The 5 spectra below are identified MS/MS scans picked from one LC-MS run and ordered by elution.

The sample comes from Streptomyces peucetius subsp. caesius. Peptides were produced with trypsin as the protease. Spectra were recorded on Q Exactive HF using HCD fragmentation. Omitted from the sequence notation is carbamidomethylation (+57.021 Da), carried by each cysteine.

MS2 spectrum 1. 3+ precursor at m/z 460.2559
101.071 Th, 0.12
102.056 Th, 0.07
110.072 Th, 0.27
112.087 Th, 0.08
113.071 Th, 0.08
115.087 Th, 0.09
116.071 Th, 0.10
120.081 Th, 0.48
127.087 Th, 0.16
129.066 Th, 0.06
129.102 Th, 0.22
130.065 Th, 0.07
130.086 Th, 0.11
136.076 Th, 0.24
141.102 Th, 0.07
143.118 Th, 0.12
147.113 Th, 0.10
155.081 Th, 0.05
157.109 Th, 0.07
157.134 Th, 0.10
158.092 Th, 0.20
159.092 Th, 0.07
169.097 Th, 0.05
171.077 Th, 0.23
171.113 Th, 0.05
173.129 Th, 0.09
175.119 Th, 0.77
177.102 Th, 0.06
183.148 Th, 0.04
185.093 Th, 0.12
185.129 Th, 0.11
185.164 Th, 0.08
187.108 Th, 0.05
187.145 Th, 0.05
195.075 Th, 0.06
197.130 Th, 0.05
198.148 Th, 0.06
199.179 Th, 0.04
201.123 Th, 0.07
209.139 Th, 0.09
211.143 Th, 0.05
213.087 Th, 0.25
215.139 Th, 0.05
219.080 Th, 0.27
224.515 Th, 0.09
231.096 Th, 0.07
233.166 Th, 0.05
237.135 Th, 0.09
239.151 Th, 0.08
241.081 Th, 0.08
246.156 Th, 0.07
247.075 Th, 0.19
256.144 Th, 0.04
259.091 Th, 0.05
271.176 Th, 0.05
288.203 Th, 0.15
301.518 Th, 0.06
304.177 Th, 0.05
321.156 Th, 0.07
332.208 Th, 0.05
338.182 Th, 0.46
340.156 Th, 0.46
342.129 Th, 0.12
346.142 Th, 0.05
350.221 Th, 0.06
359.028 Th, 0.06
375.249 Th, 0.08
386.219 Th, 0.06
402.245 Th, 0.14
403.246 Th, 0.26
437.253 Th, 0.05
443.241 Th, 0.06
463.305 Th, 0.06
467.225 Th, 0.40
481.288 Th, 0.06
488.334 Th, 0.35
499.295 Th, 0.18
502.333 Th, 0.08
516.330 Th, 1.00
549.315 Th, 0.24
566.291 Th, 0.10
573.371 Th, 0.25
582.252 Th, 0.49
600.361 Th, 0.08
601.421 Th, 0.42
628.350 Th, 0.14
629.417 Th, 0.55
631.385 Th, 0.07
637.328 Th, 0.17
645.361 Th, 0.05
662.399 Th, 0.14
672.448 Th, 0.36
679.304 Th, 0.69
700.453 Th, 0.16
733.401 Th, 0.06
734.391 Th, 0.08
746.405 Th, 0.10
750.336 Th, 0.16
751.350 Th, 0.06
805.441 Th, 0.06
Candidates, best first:
  RFVLIAPDEYR: very strong
Fragment assignments: imm. E at 102.056, imm. R-NH3 at 112.087, imm. F at 120.081, imm. Y at 136.076, int(AP-CO) at 141.102, y(1)-H2O at 157.109, int(IA-CO) at 157.134, y(1)-NH3 at 158.092, int(AP) at 169.097, y(1) at 175.119, int(PD-CO) at 185.093, int(IA) at 185.129, int(PD) at 213.087, b(2) at 304.177, y(2)-NH3 at 321.156, y(2) at 338.182, y(5)++ at 340.156, int(PDE) at 342.129, a(3) at 375.249, b(3)-NH3 at 386.219, b(3) at 403.246, y(3) at 467.225, a(4) at 488.334, b(4) at 516.330, y(4) at 582.252, a(5) at 601.421, b(5) at 629.417, y(5) at 679.304, b(6) at 700.453, y(6) at 750.336

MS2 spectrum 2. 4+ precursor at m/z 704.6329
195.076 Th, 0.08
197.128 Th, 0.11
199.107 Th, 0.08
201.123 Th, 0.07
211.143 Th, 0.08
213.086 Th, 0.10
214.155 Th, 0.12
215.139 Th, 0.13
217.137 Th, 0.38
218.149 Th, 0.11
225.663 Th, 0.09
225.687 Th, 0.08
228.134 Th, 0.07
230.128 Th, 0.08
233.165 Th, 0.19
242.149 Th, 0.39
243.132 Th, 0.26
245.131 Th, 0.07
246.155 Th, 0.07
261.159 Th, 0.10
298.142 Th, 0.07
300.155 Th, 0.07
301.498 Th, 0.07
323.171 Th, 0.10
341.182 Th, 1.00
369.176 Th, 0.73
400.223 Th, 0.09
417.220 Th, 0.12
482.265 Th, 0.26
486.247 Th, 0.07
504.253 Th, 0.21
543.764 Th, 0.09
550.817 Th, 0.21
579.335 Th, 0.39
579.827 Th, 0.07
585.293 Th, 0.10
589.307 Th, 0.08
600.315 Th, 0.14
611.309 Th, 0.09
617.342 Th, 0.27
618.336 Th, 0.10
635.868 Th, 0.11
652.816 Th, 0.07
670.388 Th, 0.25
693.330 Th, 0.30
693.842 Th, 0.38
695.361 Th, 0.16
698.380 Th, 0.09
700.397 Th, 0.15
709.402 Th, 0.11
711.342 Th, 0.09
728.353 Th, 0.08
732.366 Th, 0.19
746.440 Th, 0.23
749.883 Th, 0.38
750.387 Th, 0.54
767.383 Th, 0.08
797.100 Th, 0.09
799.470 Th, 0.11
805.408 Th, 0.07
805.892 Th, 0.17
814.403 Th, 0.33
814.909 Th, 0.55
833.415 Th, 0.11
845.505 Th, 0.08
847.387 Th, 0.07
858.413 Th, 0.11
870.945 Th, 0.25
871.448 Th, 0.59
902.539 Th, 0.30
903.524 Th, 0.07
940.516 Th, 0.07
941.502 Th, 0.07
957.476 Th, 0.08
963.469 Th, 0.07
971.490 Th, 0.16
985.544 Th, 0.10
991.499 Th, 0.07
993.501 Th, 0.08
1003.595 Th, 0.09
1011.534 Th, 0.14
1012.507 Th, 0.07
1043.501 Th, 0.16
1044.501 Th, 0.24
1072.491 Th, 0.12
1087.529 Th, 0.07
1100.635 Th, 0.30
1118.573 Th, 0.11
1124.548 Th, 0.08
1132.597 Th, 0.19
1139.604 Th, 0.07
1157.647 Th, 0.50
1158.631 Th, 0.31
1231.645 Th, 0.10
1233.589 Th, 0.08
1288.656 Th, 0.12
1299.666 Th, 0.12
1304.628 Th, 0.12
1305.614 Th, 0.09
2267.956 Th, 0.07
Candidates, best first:
  AGIADPDRPTGSFLFLGPTGVGKTELAK: strong
Fragment assignments: y(2)-NH3 at 201.123, a(3) at 214.155, y(2) at 218.149, b(3) at 242.149, y(11)++ at 550.817, y(12)++ at 579.335, y(13)++ at 635.868, y(14)-H2O++ at 700.397, y(14)++ at 709.402, y(7) at 746.440, y(8) at 845.505, y(9) at 902.539, b(19)++ at 957.476, y(11) at 1100.635, y(12) at 1157.647, b(26)++ at 1299.666

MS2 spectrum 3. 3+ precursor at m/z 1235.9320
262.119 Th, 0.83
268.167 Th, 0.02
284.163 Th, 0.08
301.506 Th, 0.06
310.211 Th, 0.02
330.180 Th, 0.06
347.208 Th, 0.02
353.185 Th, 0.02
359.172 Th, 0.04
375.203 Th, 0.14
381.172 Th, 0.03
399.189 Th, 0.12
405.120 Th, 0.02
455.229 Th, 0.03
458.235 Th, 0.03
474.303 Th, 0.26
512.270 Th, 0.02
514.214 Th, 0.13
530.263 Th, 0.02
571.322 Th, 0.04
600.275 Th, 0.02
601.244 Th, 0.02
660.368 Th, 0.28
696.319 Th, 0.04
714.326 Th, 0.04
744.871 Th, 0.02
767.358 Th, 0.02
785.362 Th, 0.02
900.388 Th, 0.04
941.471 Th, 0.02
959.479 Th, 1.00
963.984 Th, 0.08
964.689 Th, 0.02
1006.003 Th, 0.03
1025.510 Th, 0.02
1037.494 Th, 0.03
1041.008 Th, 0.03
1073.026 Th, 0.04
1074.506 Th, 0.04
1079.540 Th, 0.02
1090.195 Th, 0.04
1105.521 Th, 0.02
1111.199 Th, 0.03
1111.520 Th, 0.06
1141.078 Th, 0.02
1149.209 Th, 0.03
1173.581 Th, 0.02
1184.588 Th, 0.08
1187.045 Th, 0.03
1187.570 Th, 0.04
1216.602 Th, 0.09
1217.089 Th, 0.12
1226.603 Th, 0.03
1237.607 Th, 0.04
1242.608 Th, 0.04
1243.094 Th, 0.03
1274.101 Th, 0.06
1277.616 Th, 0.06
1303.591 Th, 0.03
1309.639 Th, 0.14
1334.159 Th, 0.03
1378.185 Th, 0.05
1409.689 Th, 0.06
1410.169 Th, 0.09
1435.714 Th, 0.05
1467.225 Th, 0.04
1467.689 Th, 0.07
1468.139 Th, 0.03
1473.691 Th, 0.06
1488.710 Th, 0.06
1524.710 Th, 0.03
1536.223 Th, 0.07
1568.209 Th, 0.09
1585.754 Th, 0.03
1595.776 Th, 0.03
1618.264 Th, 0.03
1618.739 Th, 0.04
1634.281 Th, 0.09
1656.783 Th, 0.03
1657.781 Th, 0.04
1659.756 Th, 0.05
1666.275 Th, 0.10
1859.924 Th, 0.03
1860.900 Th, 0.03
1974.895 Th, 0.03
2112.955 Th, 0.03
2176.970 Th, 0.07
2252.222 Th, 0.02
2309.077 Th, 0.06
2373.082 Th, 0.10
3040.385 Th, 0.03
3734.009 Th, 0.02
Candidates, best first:
  FNLPVSDDSLADSSLAM[Oxidation]GGRPAPFGLDPSDADTVVR: very strong
Fragment assignments: b(2) at 262.119, int(PVS) at 284.163, int(LPV) at 310.211, a(3) at 347.208, b(3) at 375.203, int(PVSD) at 399.189, b(4)-NH3 at 455.229, y(4) at 474.303, int(PVSDD) at 514.214, int(PFGLD) at 530.263, b(5) at 571.322, int(PVSDDS) at 601.244, y(6) at 660.368, y(14)++ at 744.871, y(9)-H2O at 941.471, y(9) at 959.479, y(19)++ at 963.984, y(20)++ at 1037.494, y(21)++ at 1073.026, y(10) at 1074.506, y(33)+++ at 1111.199, y(11) at 1187.570, y(24)++ at 1216.602, y(12)-H2O at 1226.603, y(25)++ at 1274.101, y(26)++ at 1309.639, y(28)++ at 1409.689, y(29)++ at 1467.225, y(14) at 1488.710, y(30)++ at 1524.710, y(31)-CH4SO++ at 1536.223, y(31)++ at 1568.209, y(33)-CH4SO++ at 1634.281, y(33)-NH3++ at 1657.781, y(33)++ at 1666.275

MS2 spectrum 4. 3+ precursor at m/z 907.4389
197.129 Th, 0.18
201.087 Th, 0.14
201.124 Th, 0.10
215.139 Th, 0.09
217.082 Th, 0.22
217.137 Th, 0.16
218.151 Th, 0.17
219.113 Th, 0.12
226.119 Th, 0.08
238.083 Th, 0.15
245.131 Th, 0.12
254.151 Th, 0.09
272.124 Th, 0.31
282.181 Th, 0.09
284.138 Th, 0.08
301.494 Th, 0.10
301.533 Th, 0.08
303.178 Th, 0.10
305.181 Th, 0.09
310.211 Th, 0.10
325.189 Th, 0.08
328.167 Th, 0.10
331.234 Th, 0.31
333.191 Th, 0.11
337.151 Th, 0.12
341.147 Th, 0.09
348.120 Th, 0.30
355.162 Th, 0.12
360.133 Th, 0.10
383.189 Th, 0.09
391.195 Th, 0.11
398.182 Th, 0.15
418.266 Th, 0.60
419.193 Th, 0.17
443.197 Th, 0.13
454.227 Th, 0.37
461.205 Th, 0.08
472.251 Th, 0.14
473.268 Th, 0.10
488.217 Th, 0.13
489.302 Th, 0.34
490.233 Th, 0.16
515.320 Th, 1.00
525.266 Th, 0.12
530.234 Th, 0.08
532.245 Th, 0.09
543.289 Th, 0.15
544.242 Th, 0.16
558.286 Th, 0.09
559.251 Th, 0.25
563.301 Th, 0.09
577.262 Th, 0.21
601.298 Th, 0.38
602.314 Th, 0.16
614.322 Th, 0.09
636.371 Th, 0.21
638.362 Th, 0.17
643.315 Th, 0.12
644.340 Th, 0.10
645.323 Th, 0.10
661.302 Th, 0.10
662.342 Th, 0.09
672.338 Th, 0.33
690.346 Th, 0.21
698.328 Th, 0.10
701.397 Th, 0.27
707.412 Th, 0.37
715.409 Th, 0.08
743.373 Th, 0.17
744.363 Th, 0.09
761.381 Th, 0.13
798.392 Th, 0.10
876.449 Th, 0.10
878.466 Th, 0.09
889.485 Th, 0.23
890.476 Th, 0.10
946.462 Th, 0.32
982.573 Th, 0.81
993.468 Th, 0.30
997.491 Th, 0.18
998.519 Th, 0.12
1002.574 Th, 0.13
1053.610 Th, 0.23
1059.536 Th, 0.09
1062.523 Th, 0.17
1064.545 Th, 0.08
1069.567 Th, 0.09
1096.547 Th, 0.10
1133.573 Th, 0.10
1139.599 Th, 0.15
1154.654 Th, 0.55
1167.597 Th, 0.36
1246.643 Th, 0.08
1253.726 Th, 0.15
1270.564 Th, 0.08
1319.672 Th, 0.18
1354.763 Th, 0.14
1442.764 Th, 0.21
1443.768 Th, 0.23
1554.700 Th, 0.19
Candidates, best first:
  REPVGVCAQVAPWNYPMMMAVWK: strong
Fragment assignments: y(2) at 333.191, y(6)++ at 383.189, b(9)-H2O++ at 490.233, b(6) at 638.362, b(7) at 798.392, y(8) at 993.468, b(9) at 997.491, b(10) at 1096.547, a(11) at 1139.599, b(11) at 1167.597, b(12)-H2O at 1246.643, y(10) at 1270.564

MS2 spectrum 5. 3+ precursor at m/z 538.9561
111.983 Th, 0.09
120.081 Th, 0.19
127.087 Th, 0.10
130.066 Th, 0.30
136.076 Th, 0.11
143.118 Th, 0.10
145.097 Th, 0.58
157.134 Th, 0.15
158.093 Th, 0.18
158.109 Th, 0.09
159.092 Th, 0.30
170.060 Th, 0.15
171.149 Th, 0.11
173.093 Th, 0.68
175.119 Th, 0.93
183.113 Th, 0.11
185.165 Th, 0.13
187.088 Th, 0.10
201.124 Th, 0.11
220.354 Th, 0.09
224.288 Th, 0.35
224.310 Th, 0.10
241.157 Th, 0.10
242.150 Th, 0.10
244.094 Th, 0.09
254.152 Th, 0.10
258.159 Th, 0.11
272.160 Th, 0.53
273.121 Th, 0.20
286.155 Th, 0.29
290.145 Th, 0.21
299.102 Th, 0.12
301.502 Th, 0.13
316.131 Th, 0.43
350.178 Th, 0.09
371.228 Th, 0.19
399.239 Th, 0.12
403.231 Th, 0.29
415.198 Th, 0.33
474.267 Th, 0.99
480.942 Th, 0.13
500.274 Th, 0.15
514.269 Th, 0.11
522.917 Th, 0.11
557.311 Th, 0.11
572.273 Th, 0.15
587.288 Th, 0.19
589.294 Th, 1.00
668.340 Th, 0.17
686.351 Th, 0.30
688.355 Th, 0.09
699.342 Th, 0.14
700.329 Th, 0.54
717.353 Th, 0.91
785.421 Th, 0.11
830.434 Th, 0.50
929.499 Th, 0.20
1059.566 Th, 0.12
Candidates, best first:
  TAVVWEVLQDALDR: very strong
Fragment assignments: a(2) at 145.097, y(1)-NH3 at 158.093, imm. W at 159.092, b(2) at 173.093, y(1) at 175.119, int(LQ) at 242.150, int(QD) at 244.094, b(3)-H2O at 254.152, int(VW-CO) at 258.159, b(3) at 272.160, y(2)-NH3 at 273.121, int(VW) at 286.155, y(2) at 290.145, int(WE) at 316.131, y(6)-H2O++ at 350.178, b(4) at 371.228, y(3) at 403.231, int(VWE) at 415.198, y(4) at 474.267, int(VVWE) at 514.269, b(5) at 557.311, y(5)-NH3 at 572.273, y(5) at 589.294, b(6)-H2O at 668.340, b(6) at 686.351, y(6)-H2O at 699.342, y(6)-NH3 at 700.329, y(6) at 717.353, b(7) at 785.421, y(7) at 830.434, y(8) at 929.499